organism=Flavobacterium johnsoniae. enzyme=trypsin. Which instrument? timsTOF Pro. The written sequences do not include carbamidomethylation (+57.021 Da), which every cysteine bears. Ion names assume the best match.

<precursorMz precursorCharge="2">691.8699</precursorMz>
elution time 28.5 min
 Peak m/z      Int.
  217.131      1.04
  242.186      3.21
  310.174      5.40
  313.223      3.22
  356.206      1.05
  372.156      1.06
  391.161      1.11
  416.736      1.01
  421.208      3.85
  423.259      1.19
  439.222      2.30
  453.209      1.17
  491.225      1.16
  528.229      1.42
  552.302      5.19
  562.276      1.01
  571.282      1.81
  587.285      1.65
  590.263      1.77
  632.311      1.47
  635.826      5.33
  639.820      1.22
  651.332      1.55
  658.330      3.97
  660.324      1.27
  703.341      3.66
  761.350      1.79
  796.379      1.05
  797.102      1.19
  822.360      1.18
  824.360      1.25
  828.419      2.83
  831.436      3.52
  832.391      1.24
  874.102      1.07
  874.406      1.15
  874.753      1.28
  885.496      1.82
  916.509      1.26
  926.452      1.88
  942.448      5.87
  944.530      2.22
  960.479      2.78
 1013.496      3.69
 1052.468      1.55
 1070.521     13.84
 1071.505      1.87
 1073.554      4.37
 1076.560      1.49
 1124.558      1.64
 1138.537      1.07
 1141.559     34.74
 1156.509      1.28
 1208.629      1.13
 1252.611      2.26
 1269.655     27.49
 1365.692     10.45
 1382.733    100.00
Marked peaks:
| m/z | ion |
|---|---|
| 310.174 | y2 +YK |
| 439.222 | y3 +E |
| 552.302 | y4 +L |
| 828.419 | y6 +EF |
| 942.448 | y7 +N |
| 1013.496 | y8 +A |
| 1070.521 | y9 +G |
| 1141.559 | y10 +A |
| 571.282 | y10 2+ |
| 1269.655 | y11 +K |
| 242.186 | b2 +LK |
| 313.223 | b3 +A |
| 831.436 | b8 |
| 944.530 | b9 +L |
| 1073.554 | b10 +E |
| 421.208 | y3-H2O |
| 562.276 | y10-H2O 2+ |
| 1252.611 | y11-NH3 |
| 1382.733 | precursor |
| 391.161 | internal-NEF |
Top hit: LKAGANEFLEYK
How sure: firm, 99%
Chemical formula: C64H99N15O19 | Theoretical neutral mass: 1381.7242 Da | Matched intensity: 76% | Bonds covered: 9 of 11 | Protein match: Membrane protein insertase YidC (yidC, A0A1M5NUQ2) | Residues: 181-192 | Taxon: Flavobacterium johnsoniae | Measured neutral mass: 1381.725 Da